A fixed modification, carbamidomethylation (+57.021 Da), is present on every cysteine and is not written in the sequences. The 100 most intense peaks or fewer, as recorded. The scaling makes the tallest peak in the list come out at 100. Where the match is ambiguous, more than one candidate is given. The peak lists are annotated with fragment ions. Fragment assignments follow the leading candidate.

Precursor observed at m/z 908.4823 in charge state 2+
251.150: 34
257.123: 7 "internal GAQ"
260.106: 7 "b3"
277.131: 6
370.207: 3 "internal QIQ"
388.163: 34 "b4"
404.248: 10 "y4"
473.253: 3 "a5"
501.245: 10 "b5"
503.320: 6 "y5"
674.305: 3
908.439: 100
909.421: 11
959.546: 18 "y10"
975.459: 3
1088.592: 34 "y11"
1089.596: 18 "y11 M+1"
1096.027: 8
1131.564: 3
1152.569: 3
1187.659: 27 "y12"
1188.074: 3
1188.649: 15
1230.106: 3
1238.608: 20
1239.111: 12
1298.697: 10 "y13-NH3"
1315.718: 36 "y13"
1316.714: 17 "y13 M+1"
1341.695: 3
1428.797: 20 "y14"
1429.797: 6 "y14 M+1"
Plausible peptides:
  MGAQIQVEGNTAIVTGVK (90%)
PTMs: none
Elemental formula: C77H134N22O26S
Calculated monoisotopic mass: 1814.9560 Da
Precursor error: -3.3 ppm
Matched intensity: 54%
Bonds covered: 8 of 17
From protein: UDP-N-acetylglucosamine 1-carboxyvinyltransferase (murA, Q88P88)
Species: Pseudomonas putida
Precursor neutral mass: 1814.950 Da

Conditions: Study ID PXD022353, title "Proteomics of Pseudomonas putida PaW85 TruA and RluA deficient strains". This one is from Pseudomonas putida KT2440. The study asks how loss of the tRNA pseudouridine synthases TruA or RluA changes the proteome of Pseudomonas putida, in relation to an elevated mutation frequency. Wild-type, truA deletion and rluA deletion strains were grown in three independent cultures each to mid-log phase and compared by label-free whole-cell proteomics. Sample conditions: strain: PaW85 (KT2440 isogenic); material: whole cells; genotype: wild type; medium: M9 glucose + casamino acids; time: mid-log phase. The peptides come from proteins digested with trypsin. Note that the instrument was LTQ Orbitrap XL.